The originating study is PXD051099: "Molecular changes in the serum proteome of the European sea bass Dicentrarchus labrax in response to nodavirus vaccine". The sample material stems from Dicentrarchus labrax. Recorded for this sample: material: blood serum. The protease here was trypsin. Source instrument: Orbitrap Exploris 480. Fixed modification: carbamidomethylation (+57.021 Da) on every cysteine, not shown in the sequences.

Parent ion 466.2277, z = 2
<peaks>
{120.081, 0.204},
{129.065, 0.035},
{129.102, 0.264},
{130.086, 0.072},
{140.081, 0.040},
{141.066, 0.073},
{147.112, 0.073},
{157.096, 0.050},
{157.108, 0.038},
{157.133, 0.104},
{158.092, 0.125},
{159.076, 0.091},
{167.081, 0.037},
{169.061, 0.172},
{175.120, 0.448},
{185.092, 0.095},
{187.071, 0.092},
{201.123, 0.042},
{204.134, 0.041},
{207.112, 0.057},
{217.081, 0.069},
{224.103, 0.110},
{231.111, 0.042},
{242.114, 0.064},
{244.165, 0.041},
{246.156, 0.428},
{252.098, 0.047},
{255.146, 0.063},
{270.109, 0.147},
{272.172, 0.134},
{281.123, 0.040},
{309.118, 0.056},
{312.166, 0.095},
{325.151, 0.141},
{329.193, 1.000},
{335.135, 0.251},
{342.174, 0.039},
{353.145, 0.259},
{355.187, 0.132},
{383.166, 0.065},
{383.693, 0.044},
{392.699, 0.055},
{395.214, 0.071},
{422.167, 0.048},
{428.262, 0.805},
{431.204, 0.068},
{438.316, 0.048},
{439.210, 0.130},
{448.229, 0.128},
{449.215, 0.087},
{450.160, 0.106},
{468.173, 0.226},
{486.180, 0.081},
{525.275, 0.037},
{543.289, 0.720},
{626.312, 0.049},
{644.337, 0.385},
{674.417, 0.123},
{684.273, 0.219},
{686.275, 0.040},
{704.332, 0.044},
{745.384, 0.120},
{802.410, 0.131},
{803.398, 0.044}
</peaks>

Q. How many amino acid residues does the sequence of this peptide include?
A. The peptide is 9 residues long.

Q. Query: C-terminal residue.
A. That is arginine (R).

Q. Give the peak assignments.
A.
- 175.120: y1
- 272.172: y2
- 329.193: y3
- 428.262: y4
- 543.289: y5
- 644.337: y6
- 745.384: y7
- 802.410: y8
- 187.071: b2
- 157.108: y1-H2O
- 158.092: y1-NH3
- 255.146: y2-NH3
- 312.166: y3-NH3
- 525.275: y5-H2O
- 392.699: y8-H2O^2
- 169.061: b2-H2O
- 270.109: b3-H2O
- 486.180: b5-H2O
- 159.076: a2
- 129.102: internal VG-CO
- 157.096: internal VG
- 217.081: internal TD

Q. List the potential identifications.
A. {"EGTTDVGPR": "99%"}

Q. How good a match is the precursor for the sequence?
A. That is an error of +0.2 ppm, since the calculated m/z is 466.2276.

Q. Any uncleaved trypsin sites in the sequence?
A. No.